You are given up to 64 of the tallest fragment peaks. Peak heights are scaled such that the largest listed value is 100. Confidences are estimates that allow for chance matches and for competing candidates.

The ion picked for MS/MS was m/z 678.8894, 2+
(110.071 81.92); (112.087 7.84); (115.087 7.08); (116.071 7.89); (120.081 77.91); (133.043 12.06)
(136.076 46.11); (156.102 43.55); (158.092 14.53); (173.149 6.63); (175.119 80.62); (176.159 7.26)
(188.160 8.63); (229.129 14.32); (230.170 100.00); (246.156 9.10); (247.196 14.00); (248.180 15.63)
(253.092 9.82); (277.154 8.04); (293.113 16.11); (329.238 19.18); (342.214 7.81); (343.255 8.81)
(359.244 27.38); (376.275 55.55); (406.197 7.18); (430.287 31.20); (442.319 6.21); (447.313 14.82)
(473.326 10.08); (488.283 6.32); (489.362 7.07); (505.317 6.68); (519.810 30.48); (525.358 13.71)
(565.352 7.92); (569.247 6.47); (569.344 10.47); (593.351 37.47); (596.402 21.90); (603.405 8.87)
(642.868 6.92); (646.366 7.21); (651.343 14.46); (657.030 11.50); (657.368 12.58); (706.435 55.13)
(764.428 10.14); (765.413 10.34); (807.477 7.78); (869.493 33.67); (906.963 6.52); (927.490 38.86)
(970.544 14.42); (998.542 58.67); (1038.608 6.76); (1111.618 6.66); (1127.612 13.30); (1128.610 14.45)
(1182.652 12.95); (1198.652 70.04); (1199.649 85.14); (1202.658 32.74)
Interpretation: [TMT6plex]-K[Lactyl]YLYEIAR [75%]
Fragment annotation: 230.170 is tag ion; 175.119 is y1; 998.542 is b5; 706.435 is b3; 136.076 is Y immonium; 927.490 is y7; 593.351 is b2; 869.493 is b4; 430.287 is b1; 359.244 is y3; 158.092 is y1-NH3; 651.343 is y5; 970.544 is a5; 229.129 is y2-NH3; 1182.652 is b7; 764.428 is y6; 246.156 is y2; 565.352 is a2; 112.087 is R-NH3 immonium; 342.214 is y3-NH3; 406.197 is LYE internal; 1111.618 is b6; 488.283 is y4

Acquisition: The sample analysed here came from Homo sapiens. Sample conditions: material: vitreous humor. enzyme=trypsin. Instrument: Orbitrap Exploris 480 (fragmentation by HCD).